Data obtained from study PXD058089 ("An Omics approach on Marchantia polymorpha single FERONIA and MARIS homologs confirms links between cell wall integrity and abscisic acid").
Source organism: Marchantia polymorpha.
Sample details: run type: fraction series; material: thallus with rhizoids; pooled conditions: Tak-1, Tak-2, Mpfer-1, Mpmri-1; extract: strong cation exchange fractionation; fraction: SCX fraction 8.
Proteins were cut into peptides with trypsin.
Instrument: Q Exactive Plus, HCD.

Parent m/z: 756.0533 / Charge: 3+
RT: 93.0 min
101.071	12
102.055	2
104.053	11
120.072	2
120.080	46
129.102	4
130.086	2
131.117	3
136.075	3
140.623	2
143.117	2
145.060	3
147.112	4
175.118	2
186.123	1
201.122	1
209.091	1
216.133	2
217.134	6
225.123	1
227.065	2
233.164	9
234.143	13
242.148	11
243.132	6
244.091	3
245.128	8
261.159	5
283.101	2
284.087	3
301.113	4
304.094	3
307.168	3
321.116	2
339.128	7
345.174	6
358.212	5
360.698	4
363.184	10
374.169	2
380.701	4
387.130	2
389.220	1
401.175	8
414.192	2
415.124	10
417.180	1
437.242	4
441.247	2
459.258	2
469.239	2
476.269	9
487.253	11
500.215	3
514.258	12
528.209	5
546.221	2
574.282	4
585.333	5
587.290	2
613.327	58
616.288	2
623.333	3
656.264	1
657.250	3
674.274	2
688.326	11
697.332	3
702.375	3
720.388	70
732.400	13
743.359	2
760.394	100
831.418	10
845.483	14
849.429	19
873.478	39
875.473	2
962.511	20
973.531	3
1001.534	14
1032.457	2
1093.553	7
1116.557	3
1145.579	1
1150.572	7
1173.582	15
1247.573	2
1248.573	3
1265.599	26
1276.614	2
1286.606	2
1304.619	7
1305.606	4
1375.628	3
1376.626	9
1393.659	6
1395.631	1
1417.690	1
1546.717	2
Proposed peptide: REDLVFIQN[Deamidated]GMLEPFLESK - high
Modifications: deamidation on N9; Precursor error: +1.3 ppm; Intensity explained: 88%; Bond coverage: 16 of 18; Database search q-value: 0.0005; Protein match: Uncharacterized protein (Mp_6g14820, A0AAF6BS44); Species: Marchantia polymorpha; Measured neutral mass: 2265.138 Da
Annotation:
- 147.112: y1
- 234.143: y2
- 363.184: y3
- 476.269: y4
- 623.333: y5
- 720.388: y6
- 360.698: y6²⁺
- 849.429: y7
- 962.511: y8
- 1093.553: y9
- 1150.572: y10
- 1265.599: y11
- 1393.659: y12
- 697.332: y12²⁺
- 401.175: b3
- 514.258: b4
- 613.327: b5
- 307.168: b5²⁺
- 760.394: b6
- 380.701: b6²⁺
- 873.478: b7
- 437.242: b7²⁺
- 1001.534: b8
- 1116.557: b9
- 1173.582: b10
- 587.290: b10²⁺
- 1304.619: b11
- 129.102: y1-H2O
- 130.086: y1-NH3
- 216.133: y2-H2O
- 345.174: y3-H2O
- 702.375: y6-H2O
- 831.418: y7-H2O
- 1248.573: y11-NH3
- 1376.626: y12-NH3
- 688.326: y12-H2O²⁺
- 1286.606: b11-H2O
- 585.333: a5
- 732.400: a6
- 845.483: a7
- 1145.579: a10
- 217.134: internal ML-CO
- 225.123: internal LE-H2O
- 233.164: internal FI-CO
- 242.148: internal IQ
- 243.132: internal LE
- 244.091: internal QN[Deamidated]
- 245.128: internal ML
- 261.159: internal FI
- 301.113: internal QN[Deamidated]G
- 304.094: internal N[Deamidated]GM
- 358.212: internal PFL
- 374.169: internal MLE
- 414.192: internal IQN[Deamidated]G
- 417.180: internal N[Deamidated]GML
- 487.253: internal LEPF
- 574.282: internal PFLES
- 101.071: immonium Q
- 102.055: immonium E
- 104.053: immonium M
- 120.080: immonium F